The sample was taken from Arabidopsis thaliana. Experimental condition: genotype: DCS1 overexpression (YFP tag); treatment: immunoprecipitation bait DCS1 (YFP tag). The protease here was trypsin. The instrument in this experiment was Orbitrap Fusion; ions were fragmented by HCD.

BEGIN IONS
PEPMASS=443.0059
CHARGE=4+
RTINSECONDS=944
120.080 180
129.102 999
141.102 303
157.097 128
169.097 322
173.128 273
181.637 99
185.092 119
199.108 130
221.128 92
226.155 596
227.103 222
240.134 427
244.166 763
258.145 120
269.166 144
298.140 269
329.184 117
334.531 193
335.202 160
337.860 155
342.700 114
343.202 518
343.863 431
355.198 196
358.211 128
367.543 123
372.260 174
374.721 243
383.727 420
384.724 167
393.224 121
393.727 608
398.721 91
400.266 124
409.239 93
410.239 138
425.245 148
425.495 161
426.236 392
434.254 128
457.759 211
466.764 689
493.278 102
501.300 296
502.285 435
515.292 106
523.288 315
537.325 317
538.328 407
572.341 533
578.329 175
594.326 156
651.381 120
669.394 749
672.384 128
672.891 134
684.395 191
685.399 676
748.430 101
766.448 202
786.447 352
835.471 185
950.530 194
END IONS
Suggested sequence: APEKPAPKPSPPAEKPK
Probability correct: 90%
Molecular formula: C81H133N21O23 | Cleavages seen: 13 of 16 | Stretches of unproven order: P7-K8, P9-S10, P16-K17
Identified fragments: y1-H2O at 129.102; a2 at 141.102; internal PS-CO at 157.097; b2 at 169.097; internal PS at 185.092; internal PE-CO at 199.108; y2-H2O at 226.155; internal PE at 227.103; internal EK-H2O at 240.134; y2 at 244.166; internal EK at 258.145; b3 at 298.140; internal AEK at 329.184; y6(2+) at 335.202; internal PEK at 355.198; b11(3+) at 367.543; y3 at 372.260; y7-H2O(2+) at 374.721; y7(2+) at 383.727; b8(2+) at 410.239; y16(4+) at 425.245; y16(4+) iso1 at 425.495; b4 at 426.236; y9-H2O(2+) at 466.764; b10-H2O(2+) at 493.278; y4 at 501.300; b10(2+) at 502.285; b5 at 523.288; y5 at 572.341; internal PAPKPS at 578.329; b6 at 594.326; y6-H2O at 651.381; y6 at 669.394; y13(2+) at 672.384; y13(2+) iso1 at 672.891; y7-H2O at 748.430; y7 at 766.448; y8-H2O at 835.471; y9 at 950.530